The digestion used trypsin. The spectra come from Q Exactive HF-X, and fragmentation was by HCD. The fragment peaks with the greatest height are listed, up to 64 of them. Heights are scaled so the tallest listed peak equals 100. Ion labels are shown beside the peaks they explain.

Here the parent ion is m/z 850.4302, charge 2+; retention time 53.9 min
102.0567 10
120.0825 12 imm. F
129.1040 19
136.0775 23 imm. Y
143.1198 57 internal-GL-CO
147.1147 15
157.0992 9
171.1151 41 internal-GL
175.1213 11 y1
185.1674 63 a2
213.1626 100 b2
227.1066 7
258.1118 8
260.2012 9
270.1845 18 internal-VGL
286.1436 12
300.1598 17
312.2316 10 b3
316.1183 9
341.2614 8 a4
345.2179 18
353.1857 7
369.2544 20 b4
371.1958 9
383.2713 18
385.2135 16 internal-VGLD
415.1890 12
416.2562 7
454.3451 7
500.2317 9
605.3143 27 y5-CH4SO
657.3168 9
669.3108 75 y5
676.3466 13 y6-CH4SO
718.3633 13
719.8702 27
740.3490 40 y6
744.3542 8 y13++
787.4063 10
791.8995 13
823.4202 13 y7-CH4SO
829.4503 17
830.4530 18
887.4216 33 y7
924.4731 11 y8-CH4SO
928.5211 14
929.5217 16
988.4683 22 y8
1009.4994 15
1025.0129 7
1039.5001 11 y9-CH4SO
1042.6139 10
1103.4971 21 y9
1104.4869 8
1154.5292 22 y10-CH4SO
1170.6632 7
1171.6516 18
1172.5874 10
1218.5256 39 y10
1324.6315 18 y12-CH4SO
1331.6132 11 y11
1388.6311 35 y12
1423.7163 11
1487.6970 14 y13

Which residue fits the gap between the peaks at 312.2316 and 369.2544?
The residue mass of glycine (G) is 57.0215, which matches the gap of 57.0228.

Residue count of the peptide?
It has 15 residues.

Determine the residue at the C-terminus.
Arginine, R.

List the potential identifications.
LVVGLDDTFAPM(+15.99)SYR
Certainty: near certain
Probably mixed in: VGEEIEIVGINEAPTK/2 at m/z 849.46, with y1 147.1147, b2 157.0992, b3 286.1436, y3 345.2179, b4 415.1890, y4 416.2562, b6 657.3168, y8 829.4503, y9 928.5211